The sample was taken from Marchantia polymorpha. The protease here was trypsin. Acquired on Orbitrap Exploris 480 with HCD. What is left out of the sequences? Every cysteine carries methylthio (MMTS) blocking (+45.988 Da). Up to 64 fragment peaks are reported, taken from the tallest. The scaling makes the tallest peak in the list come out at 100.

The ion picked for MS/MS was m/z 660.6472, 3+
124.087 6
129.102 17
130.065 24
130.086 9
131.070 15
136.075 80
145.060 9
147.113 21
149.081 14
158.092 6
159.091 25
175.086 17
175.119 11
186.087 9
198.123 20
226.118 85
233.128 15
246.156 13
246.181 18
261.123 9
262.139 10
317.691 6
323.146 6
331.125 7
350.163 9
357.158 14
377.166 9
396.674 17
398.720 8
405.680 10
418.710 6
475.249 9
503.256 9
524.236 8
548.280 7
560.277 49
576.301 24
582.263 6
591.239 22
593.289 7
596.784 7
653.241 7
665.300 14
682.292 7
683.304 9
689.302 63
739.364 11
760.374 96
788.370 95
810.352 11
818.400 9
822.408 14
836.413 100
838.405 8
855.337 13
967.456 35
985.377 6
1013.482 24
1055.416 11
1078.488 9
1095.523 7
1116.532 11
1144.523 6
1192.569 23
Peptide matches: {"DRGATMGVPQMPYTGGDVK": "99%"}
PTMs: none | Mass error: -2.2 ppm | Explained intensity: 67% | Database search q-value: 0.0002 | Protein's organism: Marchantia polymorpha | Stretches of unproven order: D1-G7, G15-D17
Matched peaks:
124.087 6 n/a
129.102 17 y1-H2O
130.065 24 n/a
130.086 9 y1-NH3
131.070 15 n/a
136.075 80 immonium Y
145.060 9 n/a
147.113 21 y1
149.081 14 n/a
158.092 6 n/a
159.091 25 n/a
175.086 17 n/a
175.119 11 n/a
186.087 9 n/a
198.123 20 PQ-CO internal
226.118 85 PQ internal
233.128 15 PY-CO internal
246.156 13 n/a
246.181 18 y2
261.123 9 PY internal
262.139 10 n/a
317.691 6 n/a
323.146 6 n/a
331.125 7 TGGD internal
350.163 9 n/a
357.158 14 PQM internal
377.166 9 n/a
396.674 17 n/a
398.720 8 n/a
405.680 10 n/a
418.710 6 y8++
475.249 9 y5
503.256 9 n/a
524.236 8 n/a
548.280 7 n/a
560.277 49 n/a
576.301 24 y6
582.263 6 n/a
591.239 22 PYTGGD internal
593.289 7 n/a
596.784 7 y11++
653.241 7 n/a
665.300 14 n/a
682.292 7 n/a
683.304 9 n/a
689.302 63 b7
739.364 11 y7
760.374 96 a8
788.370 95 b8
810.352 11 n/a
818.400 9 y8-H2O
822.408 14 n/a
836.413 100 y8
838.405 8 n/a
855.337 13 n/a
967.456 35 y9
985.377 6 n/a
1013.482 24 b10
1055.416 11 n/a
1078.488 9 y10-NH3
1095.523 7 y10
1116.532 11 a11
1144.523 6 b11
1192.569 23 y11